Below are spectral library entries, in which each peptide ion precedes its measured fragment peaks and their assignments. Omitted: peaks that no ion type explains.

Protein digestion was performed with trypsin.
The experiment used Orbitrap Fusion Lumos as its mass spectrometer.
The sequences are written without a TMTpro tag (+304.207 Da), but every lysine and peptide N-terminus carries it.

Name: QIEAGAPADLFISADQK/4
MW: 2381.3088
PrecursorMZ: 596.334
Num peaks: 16
120.081 18 immonium F
284.124 73 internal-PAD
397.207 31 internal-PADL
433.274 84 b1
451.320 100 y1
544.275 23 internal-PADLF
546.358 73 b2
562.355 17 y2-NH3
579.379 22 y2
675.399 44 b3
694.406 32 y3
765.439 18 y4
803.460 50 b5
852.475 38 y5
874.493 57 b6
965.567 14 y6
Probability: 0.99

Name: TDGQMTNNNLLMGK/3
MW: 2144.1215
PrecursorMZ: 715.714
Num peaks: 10
305.214 30 cleaved tag
451.321 47 y1
508.342 95 y2
521.290 22 b2
639.382 100 y3
706.369 75 b4
752.466 57 y4
837.409 65 b5
938.460 20 b6
1052.501 11 b7
Probability: 0.99

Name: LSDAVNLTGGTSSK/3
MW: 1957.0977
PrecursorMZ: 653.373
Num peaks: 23
214.118 5 internal-VN
305.214 11 cleaved tag
418.298 11 b1
451.320 70 y1
462.259 5 y7-H2O 2+
505.328 4 b2
538.352 42 y2
620.357 39 b3
625.383 37 y3
663.399 4 a4
691.394 100 b4
726.432 12 y4
762.466 7 a5
765.441 5 y5-H2O
783.452 14 y5
790.462 55 b5
822.463 12 y6-H2O
840.473 32 y6
876.511 5 a6
904.505 70 b6
923.514 8 y7-H2O
941.521 16 y7
1017.587 11 b7
Probability: 0.99